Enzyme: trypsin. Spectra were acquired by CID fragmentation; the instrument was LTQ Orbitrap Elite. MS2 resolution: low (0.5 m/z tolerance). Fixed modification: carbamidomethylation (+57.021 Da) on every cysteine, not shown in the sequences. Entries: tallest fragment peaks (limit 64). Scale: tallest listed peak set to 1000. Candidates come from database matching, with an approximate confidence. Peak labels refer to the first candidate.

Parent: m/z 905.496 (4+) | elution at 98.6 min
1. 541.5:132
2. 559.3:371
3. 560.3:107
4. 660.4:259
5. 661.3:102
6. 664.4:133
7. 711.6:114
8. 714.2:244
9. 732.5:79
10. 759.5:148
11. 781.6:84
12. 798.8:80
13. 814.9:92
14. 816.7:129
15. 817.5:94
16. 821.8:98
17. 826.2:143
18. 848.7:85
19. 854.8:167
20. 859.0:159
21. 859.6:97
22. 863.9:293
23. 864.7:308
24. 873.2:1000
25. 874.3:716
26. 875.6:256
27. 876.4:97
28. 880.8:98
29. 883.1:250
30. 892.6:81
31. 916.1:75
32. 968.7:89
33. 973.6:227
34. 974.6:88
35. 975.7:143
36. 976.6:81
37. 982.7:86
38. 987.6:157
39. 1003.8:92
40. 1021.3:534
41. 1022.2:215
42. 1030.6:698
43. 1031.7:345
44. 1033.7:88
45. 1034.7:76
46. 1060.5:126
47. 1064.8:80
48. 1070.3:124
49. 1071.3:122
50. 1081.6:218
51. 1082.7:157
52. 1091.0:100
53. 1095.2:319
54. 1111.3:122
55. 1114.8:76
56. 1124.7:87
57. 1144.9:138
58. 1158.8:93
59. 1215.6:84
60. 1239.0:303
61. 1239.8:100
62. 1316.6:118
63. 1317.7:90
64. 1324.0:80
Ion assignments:
b(16)++ 873.2
y(10)+ 1030.6
y(5)+ 559.3
y(10)+ M+1 1031.7
b(23)++ 1239.0
y(6)+ 660.4
y(9)+ 973.6
b(10)+ 1081.6
b(10)+ M+1 1082.7
y(7)+ 759.5
b(10)++ 541.5
b(15)++ 816.7
b(13)++ 711.6
y(5)+ M+1 560.3
y(6)+ M+1 661.3
y(9)+ M+1 974.6
b(25)++ 1324.0
b(10)-NH3+ 1064.8
Interpretation: ITLQNGKLNVPENPIIPYIEGDGIGVDVTPAMLK
Certainty: 0.90
Modified residues: none; Calculated mass: 3617.9379 Da; Matched intensity: 39%; Cleavages seen: 10 of 33; Precursor neutral mass: 3617.955 Da; Residues whose order the peaks leave open: I1-V10, P11-N13, P14-I15, P17-G23, V26-D27, P30-K34